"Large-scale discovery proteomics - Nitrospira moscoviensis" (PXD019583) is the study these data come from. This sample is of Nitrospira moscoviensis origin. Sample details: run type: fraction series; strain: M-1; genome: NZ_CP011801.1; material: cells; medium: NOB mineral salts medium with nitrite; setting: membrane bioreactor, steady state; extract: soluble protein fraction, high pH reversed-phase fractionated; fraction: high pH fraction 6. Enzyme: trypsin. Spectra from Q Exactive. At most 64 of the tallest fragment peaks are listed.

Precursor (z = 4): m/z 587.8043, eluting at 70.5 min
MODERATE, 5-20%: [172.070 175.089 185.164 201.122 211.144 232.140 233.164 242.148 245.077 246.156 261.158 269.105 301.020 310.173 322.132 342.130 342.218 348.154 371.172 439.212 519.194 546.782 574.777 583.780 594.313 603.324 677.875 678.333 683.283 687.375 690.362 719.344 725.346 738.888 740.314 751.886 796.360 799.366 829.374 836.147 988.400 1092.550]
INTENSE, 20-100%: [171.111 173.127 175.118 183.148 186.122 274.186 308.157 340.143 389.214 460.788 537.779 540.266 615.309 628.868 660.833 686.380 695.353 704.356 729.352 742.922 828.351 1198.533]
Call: IQHERPMLSLDSLVNPEDVR (confident)
Calculated mass: 2347.1954 Da
Share of listed intensity explained: 45%
Cleavages seen: 10 of 19
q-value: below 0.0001
Source protein: DNA ligase (ligA, A0A0K2GCN1)
Location: 108-127
Taxon: Nitrospira moscoviensis
Assigned peaks: 173.127 -> int. LS-CO, 175.118 -> y1, 201.122 -> int. LS, 242.148 -> b2, 245.077 -> int. ED, 274.186 -> y2, 308.157 -> y5 2+, 342.130 -> int. PED, 389.214 -> y3, 537.779 -> b9-H2O 2+, 546.782 -> b9 2+, 594.313 -> b10-H2O 2+, 603.324 -> b10 2+, 615.309 -> y5, 660.833 -> b11 2+, 695.353 -> b12-H2O 2+, 704.356 -> b12 2+, 729.352 -> y6, 751.886 -> b13-H2O 2+, 1092.550 -> b9